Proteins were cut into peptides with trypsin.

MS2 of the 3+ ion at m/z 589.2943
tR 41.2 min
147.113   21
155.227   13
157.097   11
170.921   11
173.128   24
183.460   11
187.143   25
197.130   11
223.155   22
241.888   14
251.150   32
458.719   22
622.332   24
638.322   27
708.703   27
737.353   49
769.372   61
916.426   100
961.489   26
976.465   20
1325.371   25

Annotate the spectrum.
147.113: y1; 638.322: y5; 769.372: y6; 916.426: y7; 458.719: y7++; 251.150: b2; 622.332: b6; 737.353: b7; 223.155: a2

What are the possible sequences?
HLGLNSDIFMYRGDK [99%]

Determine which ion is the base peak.
The peak at m/z 916.426 comes from y7, that is, the last 7 residues (FMYRGDK), charge 1+.